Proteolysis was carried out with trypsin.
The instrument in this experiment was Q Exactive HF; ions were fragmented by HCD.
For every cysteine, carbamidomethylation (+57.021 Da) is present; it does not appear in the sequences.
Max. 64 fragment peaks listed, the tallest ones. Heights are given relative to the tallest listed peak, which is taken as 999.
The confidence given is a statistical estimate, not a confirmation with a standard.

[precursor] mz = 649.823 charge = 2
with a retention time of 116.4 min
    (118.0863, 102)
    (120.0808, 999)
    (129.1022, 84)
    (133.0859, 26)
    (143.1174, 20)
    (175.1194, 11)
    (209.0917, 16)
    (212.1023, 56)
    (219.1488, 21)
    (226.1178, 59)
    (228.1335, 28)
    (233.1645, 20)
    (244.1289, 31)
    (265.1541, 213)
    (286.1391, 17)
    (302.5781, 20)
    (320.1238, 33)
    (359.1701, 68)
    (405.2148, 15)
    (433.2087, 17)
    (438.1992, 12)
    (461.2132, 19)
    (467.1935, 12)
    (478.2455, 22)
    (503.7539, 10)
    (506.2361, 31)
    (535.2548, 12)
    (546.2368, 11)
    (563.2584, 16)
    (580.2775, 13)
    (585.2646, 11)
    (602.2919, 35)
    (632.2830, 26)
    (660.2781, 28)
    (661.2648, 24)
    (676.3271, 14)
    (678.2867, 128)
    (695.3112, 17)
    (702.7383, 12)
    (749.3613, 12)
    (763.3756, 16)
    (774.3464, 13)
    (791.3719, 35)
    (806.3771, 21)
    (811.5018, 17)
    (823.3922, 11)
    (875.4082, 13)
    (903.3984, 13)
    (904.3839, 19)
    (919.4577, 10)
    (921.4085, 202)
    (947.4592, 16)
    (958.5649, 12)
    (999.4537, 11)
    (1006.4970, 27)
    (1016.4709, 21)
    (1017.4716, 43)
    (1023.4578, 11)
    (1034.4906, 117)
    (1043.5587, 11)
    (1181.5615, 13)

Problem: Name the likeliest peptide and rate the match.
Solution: DKPNFFGDLFV
Confidence in the match: firm, 98%

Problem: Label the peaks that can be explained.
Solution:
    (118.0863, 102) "y1"
    (120.0808, 999) "Imm-F"
    (129.1022, 84) "unknown"
    (133.0859, 26) "unknown"
    (143.1174, 20) "unknown"
    (175.1194, 11) "unknown"
    (209.0917, 16) "unknown"
    (212.1023, 56) "internal-PN"
    (219.1488, 21) "unknown"
    (226.1178, 59) "b2-H2O"
    (228.1335, 28) "unknown"
    (233.1645, 20) "unknown"
    (244.1289, 31) "b2"
    (265.1541, 213) "y2"
    (286.1391, 17) "internal-GDL"
    (302.5781, 20) "unknown"
    (320.1238, 33) "internal-FGD"
    (359.1701, 68) "internal-PNF"
    (405.2148, 15) "unknown"
    (433.2087, 17) "internal-FGDL"
    (438.1992, 12) "b4-NH3"
    (461.2132, 19) "unknown"
    (467.1935, 12) "internal-FFGD"
    (478.2455, 22) "unknown"
    (503.7539, 10) "unknown"
    (506.2361, 31) "internal-PNFF"
    (535.2548, 12) "unknown"
    (546.2368, 11) "unknown"
    (563.2584, 16) "internal-PNFFG"
    (580.2775, 13) "unknown"
    (585.2646, 11) "b5-NH3"
    (602.2919, 35) "b5"
    (632.2830, 26) "unknown"
    (660.2781, 28) "unknown"
    (661.2648, 24) "unknown"
    (676.3271, 14) "unknown"
    (678.2867, 128) "internal-PNFFGD"
    (695.3112, 17) "unknown"
    (702.7383, 12) "unknown"
    (749.3613, 12) "b6"
    (763.3756, 16) "unknown"
    (774.3464, 13) "unknown"
    (791.3719, 35) "unknown"
    (806.3771, 21) "b7"
    (811.5018, 17) "unknown"
    (823.3922, 11) "unknown"
    (875.4082, 13) "unknown"
    (903.3984, 13) "b8-H2O"
    (904.3839, 19) "b8-NH3"
    (919.4577, 10) "unknown"
    (921.4085, 202) "b8"
    (947.4592, 16) "unknown"
    (958.5649, 12) "unknown"
    (999.4537, 11) "unknown"
    (1006.4970, 27) "a9"
    (1016.4709, 21) "unknown"
    (1017.4716, 43) "b9-NH3"
    (1023.4578, 11) "unknown"
    (1034.4906, 117) "b9"
    (1043.5587, 11) "unknown"
    (1181.5615, 13) "b10"

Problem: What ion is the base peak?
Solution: m/z 120.0808 represents Imm-F, namely the immonium ion of phenylalanine.

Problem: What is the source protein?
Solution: B1 protein (Q27017), residues 120 to 130; the same sequence is also encoded elsewhere (other genes: 1).

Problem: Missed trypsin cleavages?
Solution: No missed sites.

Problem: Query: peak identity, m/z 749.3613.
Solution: It is b6 at m/z 749.3613: the first 6 residues (DKPNFF), charge 1+.